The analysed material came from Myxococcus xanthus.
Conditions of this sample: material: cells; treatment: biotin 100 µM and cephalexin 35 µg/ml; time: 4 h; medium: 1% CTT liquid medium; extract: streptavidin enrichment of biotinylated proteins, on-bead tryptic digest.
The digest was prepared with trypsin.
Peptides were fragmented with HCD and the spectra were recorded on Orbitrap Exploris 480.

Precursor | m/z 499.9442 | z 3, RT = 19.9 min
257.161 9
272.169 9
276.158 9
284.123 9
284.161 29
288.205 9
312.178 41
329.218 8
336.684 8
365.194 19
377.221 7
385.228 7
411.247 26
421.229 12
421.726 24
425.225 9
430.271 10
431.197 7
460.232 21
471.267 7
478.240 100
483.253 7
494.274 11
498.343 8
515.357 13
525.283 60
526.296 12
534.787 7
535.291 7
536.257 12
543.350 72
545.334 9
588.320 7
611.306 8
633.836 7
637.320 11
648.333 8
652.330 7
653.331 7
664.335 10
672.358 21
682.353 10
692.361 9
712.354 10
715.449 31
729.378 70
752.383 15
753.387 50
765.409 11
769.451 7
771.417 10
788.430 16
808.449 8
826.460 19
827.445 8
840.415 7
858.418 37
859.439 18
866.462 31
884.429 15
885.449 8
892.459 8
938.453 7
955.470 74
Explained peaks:
int PEG: 284.123
y2: 312.178
b3: 329.218
y5^2: 336.684
y6^2: 365.194
b7^2: 385.228
y3: 411.247
b4: 430.271
y8^2: 478.240
parent-NH3^3: 494.274
a5: 515.357
y4: 525.283
y9^2: 534.787
b10-H2O^2: 535.291
b5: 543.350
y5: 672.358
y6-NH3: 712.354
y6: 729.378
b7: 769.451
b8-H2O: 808.449
b8: 826.460
y7-H2O: 840.415
y7: 858.418
y8-NH3: 938.453
y8: 955.470
Best match: KLSTLPEGFNVHR (0.99)
Modifications: none; Molecular formula: C67H108N20O19; Matched intensity: 57%; Bond coverage: 9 of 12; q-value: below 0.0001; Measured neutral mass: 1496.811 Da; Residues whose order the peaks leave open: K1-S3, H12-R13